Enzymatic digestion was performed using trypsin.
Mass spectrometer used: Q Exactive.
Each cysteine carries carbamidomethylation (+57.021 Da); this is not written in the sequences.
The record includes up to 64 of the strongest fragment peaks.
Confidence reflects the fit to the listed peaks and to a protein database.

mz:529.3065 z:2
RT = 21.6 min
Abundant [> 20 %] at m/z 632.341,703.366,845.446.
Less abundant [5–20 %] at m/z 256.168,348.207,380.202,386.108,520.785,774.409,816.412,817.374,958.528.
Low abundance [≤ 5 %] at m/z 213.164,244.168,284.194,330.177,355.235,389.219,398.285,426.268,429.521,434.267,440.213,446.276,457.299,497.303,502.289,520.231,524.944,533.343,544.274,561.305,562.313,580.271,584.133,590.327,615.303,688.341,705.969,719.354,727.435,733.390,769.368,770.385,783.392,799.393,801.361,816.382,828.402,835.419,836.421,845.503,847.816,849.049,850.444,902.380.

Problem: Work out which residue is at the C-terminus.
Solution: Arginine, R.

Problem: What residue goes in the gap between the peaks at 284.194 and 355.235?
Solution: The match is alanine (A): gap 71.041, residue mass 71.037.

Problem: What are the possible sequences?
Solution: VLAAAADVTAR [99%]

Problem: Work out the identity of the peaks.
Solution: 213.164 (b2), 284.194 (b3), 330.177 (y3-NH3), 355.235 (b4), 426.268 (b5), 446.276 (y4), 497.303 (b6), 520.785 (parent-NH3(2+)), 544.274 (y5-NH3), 561.305 (y5), 615.303 (y6-NH3), 632.341 (y6), 703.366 (y7), 774.409 (y8), 845.446 (y9), 958.528 (y10)

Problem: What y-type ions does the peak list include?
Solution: y4, y5, y6, y7, y8, y9 and y10.

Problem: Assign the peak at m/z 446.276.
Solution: At m/z 446.276: y4, corresponding to the last 4 residues (VTAR), charge 1+.